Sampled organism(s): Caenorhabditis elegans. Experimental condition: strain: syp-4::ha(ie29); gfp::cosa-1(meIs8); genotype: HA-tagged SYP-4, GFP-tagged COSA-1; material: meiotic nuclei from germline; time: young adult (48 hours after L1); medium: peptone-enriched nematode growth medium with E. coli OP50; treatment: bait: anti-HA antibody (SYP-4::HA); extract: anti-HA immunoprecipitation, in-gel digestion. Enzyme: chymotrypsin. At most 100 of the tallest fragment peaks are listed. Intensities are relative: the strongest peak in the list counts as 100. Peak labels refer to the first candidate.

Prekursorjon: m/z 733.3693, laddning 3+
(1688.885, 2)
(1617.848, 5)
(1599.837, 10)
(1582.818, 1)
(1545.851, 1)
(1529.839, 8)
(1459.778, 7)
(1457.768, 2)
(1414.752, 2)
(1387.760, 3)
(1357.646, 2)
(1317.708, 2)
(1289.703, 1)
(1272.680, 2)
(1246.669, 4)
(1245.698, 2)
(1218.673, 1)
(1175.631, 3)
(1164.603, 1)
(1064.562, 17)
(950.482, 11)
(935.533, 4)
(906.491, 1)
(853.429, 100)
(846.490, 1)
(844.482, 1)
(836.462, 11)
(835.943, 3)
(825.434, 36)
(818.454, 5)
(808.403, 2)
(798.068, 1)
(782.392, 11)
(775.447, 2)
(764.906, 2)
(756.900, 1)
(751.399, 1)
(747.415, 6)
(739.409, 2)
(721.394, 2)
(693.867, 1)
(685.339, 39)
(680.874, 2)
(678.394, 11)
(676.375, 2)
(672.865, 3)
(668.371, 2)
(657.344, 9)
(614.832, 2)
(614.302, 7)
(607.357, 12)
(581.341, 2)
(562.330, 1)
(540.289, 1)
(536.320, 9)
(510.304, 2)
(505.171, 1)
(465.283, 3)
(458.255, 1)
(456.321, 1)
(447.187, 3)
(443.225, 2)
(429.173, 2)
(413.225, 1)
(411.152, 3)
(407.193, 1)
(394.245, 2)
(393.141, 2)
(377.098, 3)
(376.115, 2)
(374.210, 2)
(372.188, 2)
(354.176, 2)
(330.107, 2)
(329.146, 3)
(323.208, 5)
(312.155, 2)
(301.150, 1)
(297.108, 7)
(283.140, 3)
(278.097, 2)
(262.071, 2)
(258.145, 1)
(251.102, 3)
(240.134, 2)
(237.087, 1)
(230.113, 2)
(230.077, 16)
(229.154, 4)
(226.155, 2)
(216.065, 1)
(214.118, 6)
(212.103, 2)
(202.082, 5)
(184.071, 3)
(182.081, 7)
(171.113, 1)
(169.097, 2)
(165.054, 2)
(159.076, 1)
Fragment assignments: {"internal AS": 159.076, "internal AP": 169.097, "internal AV": 171.113, "y1": 182.081, "internal SGG-H2O": 184.071, "internal SGG": 202.082, "internal AAS-H2O": 212.103, "internal VN": 214.118, "internal PK": 226.155, "internal ND": 230.077, "internal AAS": 230.113, "internal APA": 240.134, "internal SAV": 258.145, "internal GGAP": 283.140, "y2": 297.108, "internal AAAS": 301.150, "internal PPK": 323.208, "internal VND": 329.146, "internal SAVN": 372.188, "y3-H2O": 393.141, "internal APPK": 394.245, "y3": 411.152, "b3": 413.225, "internal PPKAA": 465.283, "internal PKAAAA": 510.304, "internal PPKAAA": 536.320, "b6": 614.302, "b13-H2O^2": 614.832, "a7": 657.344, "b7": 685.339, "b16-H2O^2": 721.394, "b17-H2O^2": 756.900, "b8": 782.392, "a9": 825.434, "b19-H2O^2": 835.943, "b9": 853.429, "b10": 950.482, "b12": 1175.631, "a13": 1218.673, "b13": 1246.669, "a14": 1289.703, "b14": 1317.708, "b16": 1459.778, "b18-H2O": 1599.837, "b18": 1617.848, "b19": 1688.885}
Proposed sequence: RQQSGGAPAPPKAAAAASAVNDY
Estimated confidence: very strong
Calculated monoisotopic mass: 2197.0876 Da | Error: -0.7 ppm | Share of listed intensity explained: 69% | Bond coverage: 15 of 22 | Order taken from the database: R1-Q3, S4-G6, P11-K12, A17-S18